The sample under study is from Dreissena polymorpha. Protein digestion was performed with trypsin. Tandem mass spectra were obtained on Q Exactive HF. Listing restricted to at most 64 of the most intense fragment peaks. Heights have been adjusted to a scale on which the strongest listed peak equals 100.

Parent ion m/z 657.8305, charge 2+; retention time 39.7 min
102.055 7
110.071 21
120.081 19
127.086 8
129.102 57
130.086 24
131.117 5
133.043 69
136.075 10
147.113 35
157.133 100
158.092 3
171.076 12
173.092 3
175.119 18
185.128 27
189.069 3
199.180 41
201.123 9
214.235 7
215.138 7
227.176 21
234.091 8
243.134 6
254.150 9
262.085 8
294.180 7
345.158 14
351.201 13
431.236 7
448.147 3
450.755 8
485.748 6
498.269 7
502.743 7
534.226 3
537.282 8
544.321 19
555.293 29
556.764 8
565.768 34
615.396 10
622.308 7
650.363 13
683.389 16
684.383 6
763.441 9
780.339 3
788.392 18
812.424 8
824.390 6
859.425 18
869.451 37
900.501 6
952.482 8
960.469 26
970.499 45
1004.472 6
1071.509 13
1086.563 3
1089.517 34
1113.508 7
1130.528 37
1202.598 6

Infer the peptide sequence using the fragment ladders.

With a charge of 2+, the precursor at m/z 657.8305 amounts to 1313.646 Da as a neutral molecule.

y fragments, read from the C-terminus, starting with one water and one proton (19.018):
y1 147.113: +128.095 = K
y2 294.180: +147.067 = F
y3 351.201: +57.021 = G
y4 498.269: +147.068 = F
y5 555.293: +57.024 = G
y6 683.389: +128.096 = K
y7 812.424: +129.035 = E
y8 869.451: +57.027 = G
y9 970.499: +101.048 = T
y10 1130.528: +160.029 = C(+57.02)
From the last y ion up to MH+: 184.13 = a mass that would fit A + L/I

The b series is read from the N-terminus and starts from a proton (1.007):
b2 185.128: +184.121 = a mass that would fit A + L/I
b3 345.158: +160.030 = C(+57.02)

The steps fix <gap 184.121>C(+57.02)TGEKGFGFK, where a mass stands for residues that they leave open.

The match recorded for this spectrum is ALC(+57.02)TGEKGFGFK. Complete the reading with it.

AL accounts for the 184.121 gap (calc. 184.121).
The peptide's calculated mass is 1313.644 Da.

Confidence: 99%
Annotated peaks:
* 102.06 = imm(E)
* 120.08 = imm(F)
* 129.10 = y1-H2O+
* 130.09 = y1-NH3+
* 133.04 = imm(C(cam))
* 147.11 = y1+
* 157.13 = a2+
* 185.13 = b2+
* 234.09 = int(C(+57.02)T-CO)
* 262.09 = int(C(+57.02)T)
* 294.18 = y2+
* 345.16 = b3+
* 351.20 = y3+
* 448.15 = int(C(+57.02)TGE)
* 485.75 = y9++
* 498.27 = y4+
* 555.29 = y5+
* 556.76 = y10-H2O++
* 565.77 = y10++
* 622.31 = y11++
* 683.39 = y6+
* 812.42 = y7+
* 869.45 = y8+
* 952.48 = y9-H2O+
* 970.50 = y9+
* 1113.51 = y10-NH3+
* 1130.53 = y10+
Probably mixed in: EVGEHLVNVYR (2+, m/z 657.84): y1+ 175.12, y5+ 650.36, y6+ 763.44, y7+ 900.50, y9+ 1086.56